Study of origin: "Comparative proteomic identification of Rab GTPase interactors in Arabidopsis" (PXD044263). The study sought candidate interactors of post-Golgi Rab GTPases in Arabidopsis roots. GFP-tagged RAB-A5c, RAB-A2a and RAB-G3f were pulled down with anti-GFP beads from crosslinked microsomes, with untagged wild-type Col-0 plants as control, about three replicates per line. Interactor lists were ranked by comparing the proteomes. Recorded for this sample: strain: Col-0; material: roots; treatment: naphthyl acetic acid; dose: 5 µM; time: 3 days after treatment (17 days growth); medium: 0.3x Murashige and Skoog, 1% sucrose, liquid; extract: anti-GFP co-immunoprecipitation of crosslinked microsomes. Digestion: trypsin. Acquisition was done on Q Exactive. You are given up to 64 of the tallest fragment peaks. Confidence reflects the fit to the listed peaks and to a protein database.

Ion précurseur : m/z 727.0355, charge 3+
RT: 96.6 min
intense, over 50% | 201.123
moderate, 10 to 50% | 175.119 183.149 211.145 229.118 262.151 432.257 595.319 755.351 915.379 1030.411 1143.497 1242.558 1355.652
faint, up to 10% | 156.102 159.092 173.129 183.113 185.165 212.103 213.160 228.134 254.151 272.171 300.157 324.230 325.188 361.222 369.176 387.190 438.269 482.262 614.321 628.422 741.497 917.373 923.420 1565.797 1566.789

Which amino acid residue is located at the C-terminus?
The residue is arginine (R).

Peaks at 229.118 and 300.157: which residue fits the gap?
Subtraction gives 71.039, which matches the residue mass of alanine (A) (71.037).

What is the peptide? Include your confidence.
DIASLNPLLVLDC[Carbamidomethyl]C[Carbamidomethyl]YAVSR (high, 99%)

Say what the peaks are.
175.119: y1, 183.149: int PL-28, 185.165: int LV-28, 201.123: a2, 211.145: int PL, 212.103: int NP, 213.160: int LV, 228.134: int LN, 229.118: b2, 262.151: y2, 300.157: b3, 324.230: int PLL, 325.188: int LNP, 361.222: y3, 369.176: b4-18, 387.190: b4, 432.257: y4, 438.269: int LNPL, 482.262: b5-18, 595.319: y5, 614.321: b6, 755.351: y6, 915.379: y7, 1030.411: y8, 1143.497: y9, 1242.558: y10, 1355.652: y11, 1565.797: y13, 1566.789: b14-18

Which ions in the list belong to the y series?
y1, y2, y3, y4, y5, y6, y7, y8, y9, y10, y11 and y13.

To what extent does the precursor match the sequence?
Theoretical m/z = 727.0344, thus error = +1.5 ppm.

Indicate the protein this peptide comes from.
Protein SHOOT GRAVITROPISM 6 (SGR6, F4IP13), residues 40 to 58; number of other genes with the same peptide: 2.